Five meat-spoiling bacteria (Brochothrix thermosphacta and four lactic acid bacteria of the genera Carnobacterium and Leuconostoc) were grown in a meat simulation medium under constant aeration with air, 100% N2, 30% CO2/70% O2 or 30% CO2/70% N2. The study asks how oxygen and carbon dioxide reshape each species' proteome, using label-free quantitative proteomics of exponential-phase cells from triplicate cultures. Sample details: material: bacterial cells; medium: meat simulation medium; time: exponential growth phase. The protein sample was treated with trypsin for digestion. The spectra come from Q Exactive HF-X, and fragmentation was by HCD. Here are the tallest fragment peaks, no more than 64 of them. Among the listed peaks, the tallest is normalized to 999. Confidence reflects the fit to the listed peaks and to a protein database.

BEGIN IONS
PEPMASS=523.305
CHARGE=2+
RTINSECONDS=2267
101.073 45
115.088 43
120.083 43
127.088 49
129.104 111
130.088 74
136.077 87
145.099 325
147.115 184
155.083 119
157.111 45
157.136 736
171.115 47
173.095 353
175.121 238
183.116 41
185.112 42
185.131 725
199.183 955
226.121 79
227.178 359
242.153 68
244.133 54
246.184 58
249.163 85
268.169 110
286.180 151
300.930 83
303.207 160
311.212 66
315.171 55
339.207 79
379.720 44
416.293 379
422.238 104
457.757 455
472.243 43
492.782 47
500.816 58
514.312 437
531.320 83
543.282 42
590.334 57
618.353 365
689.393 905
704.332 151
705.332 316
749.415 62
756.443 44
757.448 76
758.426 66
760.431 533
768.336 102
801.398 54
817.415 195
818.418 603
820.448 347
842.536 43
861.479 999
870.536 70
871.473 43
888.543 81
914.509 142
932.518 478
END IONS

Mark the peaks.
147.115 -> y1, 246.184 -> y2, 303.207 -> y3, 416.293 -> y4, 531.320 -> y5, 618.353 -> y6, 689.393 -> y7, 760.431 -> y8, 861.479 -> y9, 932.518 -> y10, 185.131 -> b2, 286.180 -> b3, 129.104 -> y1-H2O, 130.088 -> y1-NH3, 422.238 -> y9-H2O++, 914.509 -> y10-H2O, 457.757 -> y10-H2O++, 268.169 -> b3-H2O, 339.207 -> b4-H2O, 157.136 -> a2, 145.099 -> internal AT-CO, 155.083 -> internal AT-H2O, 171.115 -> internal LG, 173.095 -> internal AT, 226.121 -> internal ATA-H2O, 244.133 -> internal ATA, 315.171 -> internal ATAA

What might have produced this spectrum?
#1 IATAASDLGVK: 99%

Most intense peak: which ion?
At m/z 861.479: y9, corresponding to the last 9 residues (TAASDLGVK), charge 1+.

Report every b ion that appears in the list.
b2 and b3.

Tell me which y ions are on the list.
y1, y2, y3, y4, y5, y6, y7, y8, y9 and y10.

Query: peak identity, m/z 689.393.
m/z 689.393 is labelled y7, which refers to the last 7 residues (ASDLGVK), charge 1+.